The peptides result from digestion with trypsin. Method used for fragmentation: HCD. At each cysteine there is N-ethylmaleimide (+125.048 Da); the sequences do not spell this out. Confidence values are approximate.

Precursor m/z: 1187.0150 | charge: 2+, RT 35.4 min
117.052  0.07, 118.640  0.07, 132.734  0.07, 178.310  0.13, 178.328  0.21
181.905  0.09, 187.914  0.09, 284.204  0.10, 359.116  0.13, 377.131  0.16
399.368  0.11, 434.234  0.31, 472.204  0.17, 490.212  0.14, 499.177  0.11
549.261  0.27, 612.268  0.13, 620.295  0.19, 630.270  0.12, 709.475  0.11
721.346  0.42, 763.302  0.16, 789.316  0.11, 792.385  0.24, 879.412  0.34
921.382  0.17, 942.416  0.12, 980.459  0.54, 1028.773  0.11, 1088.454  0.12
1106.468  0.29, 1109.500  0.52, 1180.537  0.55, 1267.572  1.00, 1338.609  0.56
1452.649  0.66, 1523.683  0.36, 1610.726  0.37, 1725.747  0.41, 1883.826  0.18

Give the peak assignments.
y4 = 434.23, y5 = 549.26, y6 = 620.30, y7 = 721.35, y8 = 792.39, y9 = 879.41, y10 = 980.46, y11 = 1109.50, y12 = 1180.54, y13 = 1267.57, y14 = 1338.61, y15 = 1452.65, y16 = 1523.68, y17 = 1610.73, y18 = 1725.75, y20 = 1883.83, y20²⁺ = 942.42, b4 = 377.13, b5 = 490.21, b8 = 763.30, b10 = 921.38, b12 = 1106.47, b4-H2O = 359.12, b5-H2O = 472.20, b7-H2O = 630.27, b12-H2O = 1088.45

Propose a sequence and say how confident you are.
SSDSLSADSANASAETSATADSTAR
Estimated probability: 0.99
Not ruled out: none found

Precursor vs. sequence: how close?
theoretical_mz=1187.0179; error=-2.4 ppm.